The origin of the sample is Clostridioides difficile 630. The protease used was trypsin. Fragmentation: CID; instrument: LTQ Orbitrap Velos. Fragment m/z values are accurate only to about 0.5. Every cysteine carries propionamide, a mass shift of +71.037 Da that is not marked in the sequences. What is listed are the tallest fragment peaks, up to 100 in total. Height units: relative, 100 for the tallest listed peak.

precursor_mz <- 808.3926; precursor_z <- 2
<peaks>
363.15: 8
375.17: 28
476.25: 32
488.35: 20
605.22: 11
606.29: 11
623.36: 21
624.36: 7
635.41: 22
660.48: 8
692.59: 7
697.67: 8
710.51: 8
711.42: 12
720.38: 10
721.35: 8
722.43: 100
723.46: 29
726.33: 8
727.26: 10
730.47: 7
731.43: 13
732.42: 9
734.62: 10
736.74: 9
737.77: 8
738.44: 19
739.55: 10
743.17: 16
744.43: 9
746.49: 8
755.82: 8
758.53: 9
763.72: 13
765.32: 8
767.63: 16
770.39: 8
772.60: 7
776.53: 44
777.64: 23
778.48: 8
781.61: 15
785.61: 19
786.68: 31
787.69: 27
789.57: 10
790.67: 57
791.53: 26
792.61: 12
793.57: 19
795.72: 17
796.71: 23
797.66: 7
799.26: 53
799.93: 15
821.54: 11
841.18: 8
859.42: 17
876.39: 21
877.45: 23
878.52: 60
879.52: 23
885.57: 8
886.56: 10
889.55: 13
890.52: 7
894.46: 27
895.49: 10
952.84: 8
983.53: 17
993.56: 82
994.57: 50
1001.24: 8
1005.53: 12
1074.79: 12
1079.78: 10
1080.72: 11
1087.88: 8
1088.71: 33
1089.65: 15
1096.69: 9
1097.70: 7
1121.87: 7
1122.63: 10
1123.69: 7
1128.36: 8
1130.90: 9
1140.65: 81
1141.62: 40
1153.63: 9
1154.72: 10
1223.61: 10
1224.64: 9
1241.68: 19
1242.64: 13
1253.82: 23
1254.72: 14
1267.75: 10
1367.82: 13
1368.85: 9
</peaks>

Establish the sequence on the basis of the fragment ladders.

Precursor m/z 808.3926, charge 2+, neutral mass 1614.771 Da.

For the y series, read from the C-terminus and start from water plus a proton (19.018):
y 375.17: +356.15 = an unassigned stretch
y 488.35: +113.18 = L/I
y 635.41: +147.06 = F
y 722.43: +87.02 = S
y 821.54: +99.11 = V
y 878.52: +56.98 = G
y 993.56: +115.04 = D
y 1140.65: +147.09 = F
y 1253.82: +113.17 = L/I
y 1367.82: +114.00 = N
Delta (MH+ - last y): 247.96 = a gap that could be F + T, or M(+15.99) + T

Reading from the N-terminal end, the b series starts at a proton (1.007):
b 363.15: +362.14 = an unassigned stretch
b 476.25: +113.10 = L/I
b 623.36: +147.11 = F
b 738.44: +115.08 = D
b 894.46: +156.02 = a gap that could be R, or G + V
b 1241.68: +347.22 = an unassigned stretch
Step from the final b ion to the whole peptide (MH+ - H2O): 356.09 = an unassigned stretch

These steps get as far as [247.96 Da]NLFDGVSFL[356.15 Da], leaving the gaps open. Leu and Ile weigh the same, so both are written L.

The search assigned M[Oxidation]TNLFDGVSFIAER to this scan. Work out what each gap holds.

M[Oxidation]T weighs 248.083, for the gap of 247.96.
AER weighs 356.181, for the gap of 356.15.
Total: 1614.771 Da calculated, 1614.771 Da from the precursor.

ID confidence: high, 99%
What each peak is: 363.15 -> b3, 375.17 -> y3, 476.25 -> b4, 488.35 -> y4, 623.36 -> b5, 624.36 -> b5 13C, 635.41 -> y5, 710.51 -> a6, 720.38 -> b6-H2O, 722.43 -> y6, 723.46 -> y6 13C, 738.44 -> b6, 739.55 -> b6 13C, 799.26 -> precursor-H2O(2+), 821.54 -> y7, 876.39 -> b8-H2O, 877.45 -> b8-NH3, 878.52 -> y8, 879.52 -> y8 13C, 894.46 -> b8, 895.49 -> b8 13C, 993.56 -> y9, 994.57 -> y9 13C, 1122.63 -> y10-H2O, 1140.65 -> y10, 1141.62 -> y10 13C, 1223.61 -> b11-H2O, 1241.68 -> b11, 1242.64 -> b11 13C, 1253.82 -> y11, 1254.72 -> y11 13C, 1367.82 -> y12, 1368.85 -> y12 13C